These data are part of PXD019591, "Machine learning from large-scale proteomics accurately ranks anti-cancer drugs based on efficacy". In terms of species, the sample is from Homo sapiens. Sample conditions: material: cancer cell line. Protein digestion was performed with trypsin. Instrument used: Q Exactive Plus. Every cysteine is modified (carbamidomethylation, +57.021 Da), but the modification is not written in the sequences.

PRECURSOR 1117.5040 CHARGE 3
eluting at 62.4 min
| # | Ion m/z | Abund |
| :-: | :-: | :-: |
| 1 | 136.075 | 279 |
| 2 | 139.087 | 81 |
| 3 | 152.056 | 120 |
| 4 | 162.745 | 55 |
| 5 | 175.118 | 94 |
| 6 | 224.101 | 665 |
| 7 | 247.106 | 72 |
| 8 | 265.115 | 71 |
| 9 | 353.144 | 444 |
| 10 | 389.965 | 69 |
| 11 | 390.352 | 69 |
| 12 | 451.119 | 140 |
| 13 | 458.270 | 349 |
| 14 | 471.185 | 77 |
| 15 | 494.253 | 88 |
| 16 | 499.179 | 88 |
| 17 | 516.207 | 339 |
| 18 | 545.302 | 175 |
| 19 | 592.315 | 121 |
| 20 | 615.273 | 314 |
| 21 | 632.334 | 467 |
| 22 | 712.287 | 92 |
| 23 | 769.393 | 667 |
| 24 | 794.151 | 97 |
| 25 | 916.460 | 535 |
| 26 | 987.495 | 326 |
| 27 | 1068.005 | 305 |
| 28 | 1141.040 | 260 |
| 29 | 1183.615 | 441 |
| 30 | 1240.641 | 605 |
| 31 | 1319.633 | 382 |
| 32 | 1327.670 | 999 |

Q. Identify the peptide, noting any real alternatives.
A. {"S[Phospho]PGEYVNIEFGSDQSGYLSGPVAFHSSPSVR": "99%"}

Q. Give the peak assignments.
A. 175.118 is y1+, 458.270 is y4+, 545.302 is y5+, 632.334 is y6+, 769.393 is y7+, 916.460 is y8+, 987.495 is y9+, 494.253 is y9++, 1183.615 is y11+, 592.315 is y11++, 1240.641 is y12+, 1327.670 is y13+, 1068.005 is y21++, 1319.633 is y25++, 451.119 is b4+, 224.101 is b3-H3PO4+, 353.144 is b4-H3PO4+, 516.207 is b5-H3PO4+, 615.273 is b6-H3PO4+, 136.075 is immonium Y

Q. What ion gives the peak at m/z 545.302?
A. The peak at m/z 545.302 comes from y5+, that is, the last 5 residues (SPSVR), charge 1+.

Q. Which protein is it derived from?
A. Insulin receptor substrate 1 (IRS1, P35568), residues 892 to 922.

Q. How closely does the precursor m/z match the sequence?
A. From the calculated m/z, 1117.5049, an error of -0.8 ppm follows.

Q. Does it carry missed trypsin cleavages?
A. No site was missed.